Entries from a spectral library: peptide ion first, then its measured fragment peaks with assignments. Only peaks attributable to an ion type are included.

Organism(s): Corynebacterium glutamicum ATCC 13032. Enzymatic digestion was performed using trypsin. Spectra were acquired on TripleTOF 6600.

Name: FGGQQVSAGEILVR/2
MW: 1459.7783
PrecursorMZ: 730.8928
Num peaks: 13
120.082 18 F immonium
175.122 60 y1
205.097 28 b2
345.143 21 int SAGE
356.195 13 int QQV
371.166 13 int GGQQ
371.193 35 int AGEI
390.176 18 b4
686.410 35 y6
757.459 36 y7
844.495 100 y8
943.550 67 y9
1071.623 48 y10
Confidence: secure, 99%

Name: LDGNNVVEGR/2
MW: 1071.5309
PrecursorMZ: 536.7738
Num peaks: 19
175.118 44 y1
201.122 33 a2
229.114 48 b2
232.140 68 y2
328.179 11 y6-H2O²⁺
344.157 13 y3-NH3
361.182 27 y3
383.152 16 b4-NH3
385.199 12 y7-H2O²⁺
460.252 100 y4
559.319 44 y5
656.348 15 y6-NH3
673.367 35 y6
770.371 18 y7-NH3
787.397 9 y7
827.410 24 y8-NH3
844.432 44 y8
942.427 21 y9-NH3
959.457 47 y9
Confidence: secure, 99%

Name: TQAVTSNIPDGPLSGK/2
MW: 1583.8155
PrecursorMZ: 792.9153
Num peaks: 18
129.102 11 y1-H2O
204.138 6 y2
213.089 9 b2-NH3
230.115 100 b2
283.140 6 b3-H2O
291.169 25 y3
301.152 56 b3
383.192 11 b4-NH3
400.219 5 b4
412.224 5 int SNIP
480.249 13 int PDGPL
558.324 79 y6
673.351 8 y7
752.385 6 y8-H2O
770.411 63 y8
815.415 3 b8
997.516 5 y10
1084.567 6 y11
Confidence: secure, 99%

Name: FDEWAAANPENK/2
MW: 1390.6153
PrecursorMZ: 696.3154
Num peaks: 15
120.082 100 F immonium
159.095 31 W immonium
235.109 49 a2
244.131 24 y2-NH3
245.094 32 b2-H2O
261.155 54 y2
263.105 72 b2
372.193 18 y7²⁺
373.180 14 y3-NH3
392.150 26 b3
470.229 22 y4-NH3
487.255 99 y4
601.294 15 y5
743.378 24 y7
814.411 9 y8
Confidence: secure, 99%